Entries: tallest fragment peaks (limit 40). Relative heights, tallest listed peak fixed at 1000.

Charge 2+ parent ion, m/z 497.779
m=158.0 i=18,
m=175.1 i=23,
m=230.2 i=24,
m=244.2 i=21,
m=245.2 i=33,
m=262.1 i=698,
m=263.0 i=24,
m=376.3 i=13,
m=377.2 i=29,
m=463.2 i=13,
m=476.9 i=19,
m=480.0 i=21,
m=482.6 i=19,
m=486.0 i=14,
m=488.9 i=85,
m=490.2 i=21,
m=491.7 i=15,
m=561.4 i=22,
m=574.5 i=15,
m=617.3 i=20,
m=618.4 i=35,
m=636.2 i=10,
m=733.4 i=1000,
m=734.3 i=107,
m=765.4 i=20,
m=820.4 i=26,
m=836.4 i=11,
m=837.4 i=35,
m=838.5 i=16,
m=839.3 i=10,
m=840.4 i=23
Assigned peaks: {"175.1": "y1", "262.1": "y2", "490.2": "b2", "561.4": "b3", "733.4": "b5", "820.4": "b6", "245.2": "y2-NH3", "488.9": "precursor-H2O++", "734.3": "b5 M+1"}
Potential peptides:
#1 (tmt)-FLAGDSR: very high
Modifications: a TMT 6/10/11-plex tag on the N-terminus; Molecular formula: C41[13C]4H72N11[15N]O13; Bond coverage: 4 of 6; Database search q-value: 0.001; Protein: Lactoperoxidase (LPO, P22079); Protein's organism: Homo sapiens; Measured neutral mass: 993.543 Da; Termini: one end was not made by the enzyme; Order not shown by the fragments: F1-L2, G4-D5

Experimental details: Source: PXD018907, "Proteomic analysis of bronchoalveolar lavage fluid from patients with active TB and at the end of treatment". The sample is from Homo sapiens. Sample conditions: material: bronchoalveolar lavage fluid supernatant; mixed groups: active TB pretreatment and end of treatment in one TMT set; extract: albumin and IgG depleted, C18 StageTip fractionated peptides; fraction: fraction 3. The digestion used trypsin. Instrument used: Orbitrap Fusion Lumos. Fragmentation used: CID. The fragment scans are low resolution (about ±0.5 m/z).